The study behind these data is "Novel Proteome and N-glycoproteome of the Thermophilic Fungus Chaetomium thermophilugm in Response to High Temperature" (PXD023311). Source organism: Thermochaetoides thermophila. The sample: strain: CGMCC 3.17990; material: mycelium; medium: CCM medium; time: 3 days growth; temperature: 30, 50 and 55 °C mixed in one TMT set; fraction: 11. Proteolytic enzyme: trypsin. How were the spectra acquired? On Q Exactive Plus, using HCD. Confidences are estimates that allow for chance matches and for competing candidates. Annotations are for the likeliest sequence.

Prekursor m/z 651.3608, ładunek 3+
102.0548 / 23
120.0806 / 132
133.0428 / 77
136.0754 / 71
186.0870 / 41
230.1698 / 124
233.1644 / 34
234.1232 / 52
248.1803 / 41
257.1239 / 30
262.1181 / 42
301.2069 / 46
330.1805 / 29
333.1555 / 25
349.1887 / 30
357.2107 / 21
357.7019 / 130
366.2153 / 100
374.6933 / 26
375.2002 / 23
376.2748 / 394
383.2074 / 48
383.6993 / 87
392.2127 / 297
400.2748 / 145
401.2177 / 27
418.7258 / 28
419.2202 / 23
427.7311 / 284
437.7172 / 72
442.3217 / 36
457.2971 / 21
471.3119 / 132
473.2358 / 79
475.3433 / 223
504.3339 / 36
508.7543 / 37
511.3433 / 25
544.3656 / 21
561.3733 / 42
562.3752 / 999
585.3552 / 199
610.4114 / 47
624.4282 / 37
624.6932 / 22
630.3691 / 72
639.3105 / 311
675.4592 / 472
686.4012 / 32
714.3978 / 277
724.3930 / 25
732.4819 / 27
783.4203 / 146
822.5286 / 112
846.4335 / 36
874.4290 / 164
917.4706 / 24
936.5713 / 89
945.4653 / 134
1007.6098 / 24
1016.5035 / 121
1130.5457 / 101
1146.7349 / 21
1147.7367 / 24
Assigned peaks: 102.0548 = E immonium; 120.0806 = F immonium; 133.0428 = C(cam) immonium; 186.0870 = internal-AN; 230.1698 = whole tag; 234.1232 = internal-NF-CO; 257.1239 = internal-AAN; 262.1181 = internal-NF; 301.2069 = b1; 333.1555 = internal-ANF; 375.2002 = internal-NFI; 376.2748 = y1; 400.2748 = b2; 471.3119 = b3; 475.3433 = y2; 544.3656 = y3-H2O; 562.3752 = y3; 585.3552 = b4; 675.4592 = y4; 686.4012 = a5; 714.3978 = b5; 822.5286 = y5; 846.4335 = a6; 874.4290 = b6; 917.4706 = a7; 936.5713 = y6; 945.4653 = b7; 1007.6098 = y7; 1016.5035 = b8; 1130.5457 = b9
Candidate: [TMT6plex]-AVANEC[Carbamidomethyl]AANFISVK[TMT6plex]
Reliability: secure
PTMs: a TMT 6/10/11-plex tag on the N-terminus, carbamidomethylation on C6 and a TMT 6/10/11-plex tag on K14
Chemical formula: C80[13C]8H144N20[15N]2O25S
Theoretical neutral mass: 1951.0603 Da
Explained intensity: 65%
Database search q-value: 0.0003
Species: Chaetomium thermophilum
Measured neutral mass: 1951.061 Da
Stretches of unproven order: none